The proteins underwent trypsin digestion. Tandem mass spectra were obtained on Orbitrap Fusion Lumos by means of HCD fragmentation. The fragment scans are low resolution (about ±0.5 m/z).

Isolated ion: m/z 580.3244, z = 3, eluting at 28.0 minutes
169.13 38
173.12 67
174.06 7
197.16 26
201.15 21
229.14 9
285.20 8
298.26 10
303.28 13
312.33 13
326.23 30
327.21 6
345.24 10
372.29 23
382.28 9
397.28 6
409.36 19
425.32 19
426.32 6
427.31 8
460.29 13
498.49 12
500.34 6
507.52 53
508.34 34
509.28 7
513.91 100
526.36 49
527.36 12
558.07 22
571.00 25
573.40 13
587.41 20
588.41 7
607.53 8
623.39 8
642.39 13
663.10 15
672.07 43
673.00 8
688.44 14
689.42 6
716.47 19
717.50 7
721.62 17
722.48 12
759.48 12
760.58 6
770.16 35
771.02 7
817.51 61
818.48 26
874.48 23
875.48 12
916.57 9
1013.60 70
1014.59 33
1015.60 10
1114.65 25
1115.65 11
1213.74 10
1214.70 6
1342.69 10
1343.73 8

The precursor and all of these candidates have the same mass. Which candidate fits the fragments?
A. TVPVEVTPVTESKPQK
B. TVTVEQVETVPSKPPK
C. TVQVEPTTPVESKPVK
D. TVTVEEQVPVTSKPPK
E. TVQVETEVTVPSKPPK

A (TVPVEVTPVTESKPQK). b and y ions that find a matching peak: 21 for A, 4 for B, 3 for C, 3 for D and 4 for E.

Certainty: near certain
Marked peaks: 173.12 -> a2, 201.15 -> b2, 298.26 -> b3, 372.29 -> y3, 397.28 -> b4, 409.36 -> y7 2+, 500.34 -> y4, 507.52 -> y9 2+, 513.91 -> y14 3+, 526.36 -> b5, 527.36 -> b5 iso1, 558.07 -> y10 2+, 587.41 -> y5, 588.41 -> y5 iso1, 663.10 -> y12-H2O 2+, 672.07 -> y12 2+, 716.47 -> y6, 717.50 -> y6 iso1, 721.62 -> y13 2+, 770.16 -> y14 2+, 817.51 -> y7, 818.48 -> y7 iso1, 916.57 -> y8, 1013.60 -> y9, 1014.59 -> y9 iso1, 1114.65 -> y10, 1115.65 -> y10 iso1, 1213.74 -> y11, 1214.70 -> y11 iso1, 1342.69 -> y12, 1343.73 -> y12 iso1